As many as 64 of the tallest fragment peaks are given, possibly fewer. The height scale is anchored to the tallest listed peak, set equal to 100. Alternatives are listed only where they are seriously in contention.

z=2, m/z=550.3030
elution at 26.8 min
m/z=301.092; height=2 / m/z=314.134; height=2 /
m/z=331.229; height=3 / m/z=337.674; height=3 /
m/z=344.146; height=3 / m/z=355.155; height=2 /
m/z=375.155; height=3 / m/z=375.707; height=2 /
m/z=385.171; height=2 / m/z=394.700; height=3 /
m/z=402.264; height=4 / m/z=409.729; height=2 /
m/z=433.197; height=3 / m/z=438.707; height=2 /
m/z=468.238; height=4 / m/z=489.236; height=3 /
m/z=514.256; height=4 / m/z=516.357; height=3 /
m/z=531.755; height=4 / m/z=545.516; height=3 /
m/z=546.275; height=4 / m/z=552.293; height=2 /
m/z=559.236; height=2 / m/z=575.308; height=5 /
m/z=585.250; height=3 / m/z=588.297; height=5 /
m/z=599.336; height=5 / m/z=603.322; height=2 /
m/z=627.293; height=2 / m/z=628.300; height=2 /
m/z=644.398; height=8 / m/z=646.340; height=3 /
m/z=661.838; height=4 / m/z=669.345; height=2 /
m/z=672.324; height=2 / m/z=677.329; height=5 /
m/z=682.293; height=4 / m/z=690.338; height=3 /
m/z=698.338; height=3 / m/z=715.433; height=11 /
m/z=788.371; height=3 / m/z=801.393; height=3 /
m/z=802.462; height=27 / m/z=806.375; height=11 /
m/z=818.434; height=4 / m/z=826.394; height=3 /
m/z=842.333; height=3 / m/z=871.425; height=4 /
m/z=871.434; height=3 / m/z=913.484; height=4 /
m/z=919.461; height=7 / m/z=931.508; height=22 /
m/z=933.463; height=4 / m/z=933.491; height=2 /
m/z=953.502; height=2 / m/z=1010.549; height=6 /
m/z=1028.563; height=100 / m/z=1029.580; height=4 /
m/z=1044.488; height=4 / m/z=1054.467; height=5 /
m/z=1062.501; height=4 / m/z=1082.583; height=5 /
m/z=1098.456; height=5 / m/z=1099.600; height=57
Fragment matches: 1028.56 [y10], 1099.60 [parent], 802.46 [y8], 931.51 [y9], 715.43 [y7], 644.40 [y6], 1010.55 [y10-H2O], 402.26 [y4], 913.48 [y9-H2O], 698.34 [b7], 585.25 [b6], 331.23 [y3], 953.50 [b10], 385.17 [b4], 627.29 [int. PESAEI], 314.13 [int. PES]
Leading candidate: APESAEIAALK
Estimated confidence: 99%
Modified residues: none
Elemental formula: C48H82N12O17
Intensity explained: 60%
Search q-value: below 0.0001
From protein: NAD(P) transhydrogenase subunit alpha part 1 (CCNA_03414, A0A0H3CC88)
Residues: 79-89
Protein's organism: Caulobacter vibrioides
Order not fixed by the main ion series: A9-L10
Probable co-eluting peptide: SHHALGANSFIEDKDTGELR, 4+, precursor 550.02. Ions: 433.20 [b4], 546.28 [b5], 690.34 [y6], 818.43 [y7], 933.46 [y8], 1062.50 [y9]

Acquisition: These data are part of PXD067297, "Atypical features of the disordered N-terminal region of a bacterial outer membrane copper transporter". Source species: Caulobacter vibrioides NA1000. Digestion of the proteins employed trypsin. Instrument for these spectra: timsTOF Pro.